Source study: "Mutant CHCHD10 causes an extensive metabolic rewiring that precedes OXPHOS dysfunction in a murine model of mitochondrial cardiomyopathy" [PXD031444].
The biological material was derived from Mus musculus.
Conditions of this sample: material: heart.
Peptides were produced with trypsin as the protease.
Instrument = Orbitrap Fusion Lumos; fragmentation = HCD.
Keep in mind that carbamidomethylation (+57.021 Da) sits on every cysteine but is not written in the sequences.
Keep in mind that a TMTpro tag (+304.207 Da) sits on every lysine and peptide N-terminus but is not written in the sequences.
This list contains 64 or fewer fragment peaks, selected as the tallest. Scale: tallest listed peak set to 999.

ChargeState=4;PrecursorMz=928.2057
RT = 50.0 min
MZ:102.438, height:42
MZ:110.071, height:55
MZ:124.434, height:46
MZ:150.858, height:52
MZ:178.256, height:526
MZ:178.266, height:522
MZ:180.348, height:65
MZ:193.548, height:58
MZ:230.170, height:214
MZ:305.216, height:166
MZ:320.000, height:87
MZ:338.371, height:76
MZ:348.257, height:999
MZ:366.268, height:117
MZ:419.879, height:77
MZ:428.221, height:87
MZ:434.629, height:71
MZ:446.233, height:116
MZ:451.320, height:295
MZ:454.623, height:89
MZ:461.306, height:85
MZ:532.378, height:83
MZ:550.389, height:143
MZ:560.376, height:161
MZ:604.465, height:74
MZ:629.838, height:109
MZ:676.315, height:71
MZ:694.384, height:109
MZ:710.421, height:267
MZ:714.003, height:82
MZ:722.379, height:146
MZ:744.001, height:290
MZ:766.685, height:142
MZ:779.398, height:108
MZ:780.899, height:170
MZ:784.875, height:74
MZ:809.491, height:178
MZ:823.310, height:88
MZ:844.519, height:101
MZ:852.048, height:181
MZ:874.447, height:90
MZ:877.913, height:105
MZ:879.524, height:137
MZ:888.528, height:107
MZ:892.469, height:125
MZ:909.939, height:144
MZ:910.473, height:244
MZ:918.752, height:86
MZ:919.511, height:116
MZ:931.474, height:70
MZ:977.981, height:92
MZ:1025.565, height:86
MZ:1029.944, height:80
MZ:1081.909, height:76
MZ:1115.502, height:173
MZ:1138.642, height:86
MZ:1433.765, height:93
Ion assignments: 451.320 y1 | 550.389 y2 | 710.421 y3 | 809.491 y4 | 1025.565 y6 | 1138.642 y7 | 461.306 b2 | 780.899 b11++ | 977.981 b14++ | 1115.502 b16++ | 744.001 b16+++ | 532.378 y2-H2O | 110.071 imm(H) | 305.216 tag ion
Best match: GVSPNYPRPCQPCHCDPTGSLSEVCVK, high
Modified residues: only the fixed ones | Molecular formula: C144[13C]14H251N41[15N]4O49S4 | Mass error: +4.6 ppm | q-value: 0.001 | Taxon: Mus musculus